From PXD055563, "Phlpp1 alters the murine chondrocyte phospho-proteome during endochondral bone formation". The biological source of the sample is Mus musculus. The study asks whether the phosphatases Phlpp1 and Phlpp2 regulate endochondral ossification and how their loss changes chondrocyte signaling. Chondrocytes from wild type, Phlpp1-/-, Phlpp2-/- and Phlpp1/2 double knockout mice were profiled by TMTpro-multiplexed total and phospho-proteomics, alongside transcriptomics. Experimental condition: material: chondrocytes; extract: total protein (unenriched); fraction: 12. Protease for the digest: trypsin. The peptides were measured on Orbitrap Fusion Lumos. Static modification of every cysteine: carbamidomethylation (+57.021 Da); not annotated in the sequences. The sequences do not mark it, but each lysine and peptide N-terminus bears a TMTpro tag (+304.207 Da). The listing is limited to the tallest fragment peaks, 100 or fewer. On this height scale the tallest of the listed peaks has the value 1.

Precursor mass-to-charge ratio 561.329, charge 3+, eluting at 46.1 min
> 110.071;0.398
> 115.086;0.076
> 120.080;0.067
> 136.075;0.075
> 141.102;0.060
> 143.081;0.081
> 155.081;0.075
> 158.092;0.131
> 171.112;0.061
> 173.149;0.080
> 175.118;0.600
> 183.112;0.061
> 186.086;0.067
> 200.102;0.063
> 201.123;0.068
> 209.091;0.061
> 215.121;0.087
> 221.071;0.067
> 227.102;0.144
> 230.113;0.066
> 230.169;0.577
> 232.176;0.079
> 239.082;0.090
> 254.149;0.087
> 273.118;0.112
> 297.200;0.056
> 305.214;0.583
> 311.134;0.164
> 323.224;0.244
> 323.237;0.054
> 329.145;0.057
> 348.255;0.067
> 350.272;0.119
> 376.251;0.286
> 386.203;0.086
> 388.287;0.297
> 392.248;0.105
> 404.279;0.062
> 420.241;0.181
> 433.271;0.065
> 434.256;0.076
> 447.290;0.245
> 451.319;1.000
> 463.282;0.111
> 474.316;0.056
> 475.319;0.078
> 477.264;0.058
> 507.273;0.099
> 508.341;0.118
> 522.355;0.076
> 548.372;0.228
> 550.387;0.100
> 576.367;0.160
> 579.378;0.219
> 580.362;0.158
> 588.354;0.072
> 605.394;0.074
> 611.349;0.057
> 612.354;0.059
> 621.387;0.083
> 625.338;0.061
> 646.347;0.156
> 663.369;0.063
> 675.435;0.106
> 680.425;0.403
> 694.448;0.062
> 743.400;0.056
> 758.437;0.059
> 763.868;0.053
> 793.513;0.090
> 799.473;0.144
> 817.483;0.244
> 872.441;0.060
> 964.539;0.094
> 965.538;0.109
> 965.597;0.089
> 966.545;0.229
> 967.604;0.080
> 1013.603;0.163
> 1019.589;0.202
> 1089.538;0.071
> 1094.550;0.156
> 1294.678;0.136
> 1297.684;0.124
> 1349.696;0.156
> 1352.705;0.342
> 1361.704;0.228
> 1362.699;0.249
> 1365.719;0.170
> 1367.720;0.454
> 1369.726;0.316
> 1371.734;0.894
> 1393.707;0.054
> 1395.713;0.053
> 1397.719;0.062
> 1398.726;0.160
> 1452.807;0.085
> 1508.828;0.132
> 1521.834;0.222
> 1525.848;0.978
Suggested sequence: SDRPELTGAK (confidence 0.99)
Modified residues: only the fixed ones
Elemental formula: C60[13C]14H126N16[15N]4O23
Monoisotopic mass: 1680.9656 Da
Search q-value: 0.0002
Precursor neutral mass: 1680.965 Da
Explained peaks: y1 451.319 | whole tag 305.214 | y4 680.425 | y3 579.378 | y7 1019.589 | b3-NH3 646.347 | b1 392.248 | b2 507.273 | y5 793.513 | y2 522.355 | y8 2+ 588.354 | b3 663.369 | b5-NH3 872.441 | b4-NH3 743.400